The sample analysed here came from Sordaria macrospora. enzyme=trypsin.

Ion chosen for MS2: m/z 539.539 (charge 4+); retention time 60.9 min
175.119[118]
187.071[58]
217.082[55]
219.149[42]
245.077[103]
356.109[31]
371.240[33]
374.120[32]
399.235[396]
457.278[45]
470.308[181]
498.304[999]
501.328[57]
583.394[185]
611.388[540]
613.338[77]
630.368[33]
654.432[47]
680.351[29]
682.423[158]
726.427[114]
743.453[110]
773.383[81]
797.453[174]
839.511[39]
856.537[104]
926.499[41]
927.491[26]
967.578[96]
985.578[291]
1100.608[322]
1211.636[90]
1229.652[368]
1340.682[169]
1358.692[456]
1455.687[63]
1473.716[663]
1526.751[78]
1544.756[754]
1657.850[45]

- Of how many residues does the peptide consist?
  It contains 18 residues.

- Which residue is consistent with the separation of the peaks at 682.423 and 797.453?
  The spacing comes out at 115.030. That corresponds to aspartate (D), residue mass 115.027.

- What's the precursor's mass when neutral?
  Computed: 2154.127 Da. Method: (m/z − 1.00728) × 4.

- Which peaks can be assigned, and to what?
  175.119 -> y1; 187.071 -> internal-AD; 217.082 -> internal-DE-CO; 245.077 -> internal-DE; 356.109 -> internal-DEE-H2O; 371.240 -> a3; 374.120 -> internal-DEE; 399.235 -> b3; 470.308 -> a4; 498.304 -> b4; 501.328 -> y4; 583.394 -> a5; 611.388 -> b5; 613.338 -> y5-NH3; 630.368 -> y5; 654.432 -> a6; 682.423 -> b6; 726.427 -> y6-NH3; 743.453 -> y6; 797.453 -> b7; 839.511 -> y7-NH3; 856.537 -> y7; 926.499 -> b8; 967.578 -> y8-H2O; 985.578 -> y8; 1100.608 -> y9; 1211.636 -> y10-H2O; 1229.652 -> y10; 1340.682 -> y11-H2O; 1358.692 -> y11; 1473.716 -> y12; 1526.751 -> y13-H2O; 1544.756 -> y13; 1657.850 -> y14

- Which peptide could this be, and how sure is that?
  RIEVIADEEDEIIEAVRR, probability 99%

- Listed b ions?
  b3, b4, b5, b6, b7 and b8.

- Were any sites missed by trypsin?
  Missed sites: 2, after R1 and R17.

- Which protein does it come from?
  MoaB/Mog domain-containing protein (SMACR_09274, A0A8S8ZH58), residues 14 to 31.